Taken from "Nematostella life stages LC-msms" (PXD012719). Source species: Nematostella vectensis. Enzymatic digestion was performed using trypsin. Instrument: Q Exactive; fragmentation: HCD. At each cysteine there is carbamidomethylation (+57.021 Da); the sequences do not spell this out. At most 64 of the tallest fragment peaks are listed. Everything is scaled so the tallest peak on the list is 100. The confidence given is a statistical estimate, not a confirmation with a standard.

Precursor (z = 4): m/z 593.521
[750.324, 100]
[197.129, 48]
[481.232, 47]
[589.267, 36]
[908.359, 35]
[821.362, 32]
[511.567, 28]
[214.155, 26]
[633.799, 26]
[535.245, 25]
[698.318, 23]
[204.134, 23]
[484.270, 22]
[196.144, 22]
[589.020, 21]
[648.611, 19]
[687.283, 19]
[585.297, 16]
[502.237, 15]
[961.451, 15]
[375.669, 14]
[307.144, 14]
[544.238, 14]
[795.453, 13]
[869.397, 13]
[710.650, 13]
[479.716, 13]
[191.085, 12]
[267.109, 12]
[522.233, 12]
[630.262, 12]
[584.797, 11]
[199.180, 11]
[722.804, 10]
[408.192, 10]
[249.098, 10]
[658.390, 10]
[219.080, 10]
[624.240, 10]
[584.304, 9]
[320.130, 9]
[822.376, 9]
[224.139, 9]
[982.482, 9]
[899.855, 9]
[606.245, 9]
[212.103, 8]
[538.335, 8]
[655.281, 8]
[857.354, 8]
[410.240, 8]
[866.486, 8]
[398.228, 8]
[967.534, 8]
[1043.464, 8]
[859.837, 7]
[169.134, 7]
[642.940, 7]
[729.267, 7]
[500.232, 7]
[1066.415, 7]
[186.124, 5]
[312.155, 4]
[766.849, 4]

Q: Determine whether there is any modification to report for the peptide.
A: No, nothing to report.

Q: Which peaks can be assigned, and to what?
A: internal PN at 212.103 | a2 at 214.155 | b2-H2O at 224.139 | internal EH-H2O at 249.098 | internal EH at 267.109 | y2 at 307.144 | b3-NH3 at 312.155 | y6^2 at 375.669 | y3 at 408.192 | b4-H2O at 410.240 | y8^2 at 479.716 | internal KPNC at 500.232 | y4 at 522.233 | b5-H2O at 538.335 | y9^2 at 544.238 | b11^2 at 585.297 | prec-H2O^4 at 589.020 | prec-NH3^4 at 589.267 | y11^2 at 630.262 | b12-H2O^2 at 633.799 | y17^3 at 648.611 | y12^2 at 687.283 | b13-H2O^2 at 698.318 | y19^3 at 710.650 | y13^2 at 722.804 | y6 at 750.324 | b14-H2O^2 at 766.849 | y7 at 821.362 | y15^2 at 859.837 | y16-NH3^2 at 899.855 | y16^2 at 908.359

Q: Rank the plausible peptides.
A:
  QISVKPNCANGDEHAPMNTCK (prob. 99%)

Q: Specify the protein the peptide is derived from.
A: Uncharacterized protein (NEMVEDRAFT_v1g247512, A7SUN8), residues 335 to 355.

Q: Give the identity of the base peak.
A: At m/z 750.324: y6, corresponding to the last 6 residues (PMNTCK), charge 1+.

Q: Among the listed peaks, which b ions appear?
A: b11.

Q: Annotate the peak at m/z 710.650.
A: m/z 710.650 is labelled y19^3, which refers to the last 19 residues (SVKPNCANGDEHAPMNTCK), charge 3+.